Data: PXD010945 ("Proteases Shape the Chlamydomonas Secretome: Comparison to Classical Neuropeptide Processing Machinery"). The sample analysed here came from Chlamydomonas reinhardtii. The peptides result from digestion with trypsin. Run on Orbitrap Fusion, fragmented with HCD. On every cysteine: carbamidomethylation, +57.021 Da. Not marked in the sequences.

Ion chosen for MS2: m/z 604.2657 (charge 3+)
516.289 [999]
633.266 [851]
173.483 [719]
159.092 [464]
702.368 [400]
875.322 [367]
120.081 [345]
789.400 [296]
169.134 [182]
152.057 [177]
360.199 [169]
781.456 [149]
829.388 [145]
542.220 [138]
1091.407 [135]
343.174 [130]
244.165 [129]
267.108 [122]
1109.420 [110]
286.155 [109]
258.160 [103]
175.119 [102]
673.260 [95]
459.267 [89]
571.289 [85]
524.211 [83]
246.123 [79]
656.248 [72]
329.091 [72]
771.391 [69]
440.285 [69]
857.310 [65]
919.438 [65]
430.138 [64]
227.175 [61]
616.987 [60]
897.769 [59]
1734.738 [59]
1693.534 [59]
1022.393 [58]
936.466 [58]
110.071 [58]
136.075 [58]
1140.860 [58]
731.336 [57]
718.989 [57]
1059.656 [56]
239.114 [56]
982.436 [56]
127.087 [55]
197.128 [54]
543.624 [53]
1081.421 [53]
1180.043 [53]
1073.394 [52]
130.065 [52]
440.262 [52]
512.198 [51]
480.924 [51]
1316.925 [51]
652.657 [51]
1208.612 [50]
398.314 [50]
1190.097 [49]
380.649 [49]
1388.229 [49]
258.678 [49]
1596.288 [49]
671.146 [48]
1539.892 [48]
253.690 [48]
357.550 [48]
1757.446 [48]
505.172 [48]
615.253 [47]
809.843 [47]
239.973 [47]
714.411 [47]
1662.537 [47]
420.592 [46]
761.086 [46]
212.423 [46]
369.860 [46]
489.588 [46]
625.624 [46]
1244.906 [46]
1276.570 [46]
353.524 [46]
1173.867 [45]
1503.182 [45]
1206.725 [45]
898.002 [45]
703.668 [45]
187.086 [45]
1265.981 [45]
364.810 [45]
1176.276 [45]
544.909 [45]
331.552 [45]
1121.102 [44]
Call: HETSSMSDFSWGVANR (confident)
Mods: none; Theoretical neutral mass: 1809.7740 Da; Share of listed intensity explained: 43%; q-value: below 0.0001
Fragment assignments: immonium H (110.07), immonium F (120.08), immonium W (159.09), y(1) (175.12), a(2) (239.11), b(2) (267.11), y(3)-NH3 (343.17), y(3) (360.20), b(7)++ (380.65), y(4) (459.27), y(5) (516.29), b(5)-H2O (524.21), b(5) (542.22), b(6) (673.26), y(6) (702.37), y(7)-H2O (771.39), y(7) (789.40), b(8)-H2O (857.31), b(8) (875.32), y(8)-NH3 (919.44), y(8) (936.47), b(9) (1022.39), a(10) (1081.42), b(10)-H2O (1091.41), b(10) (1109.42)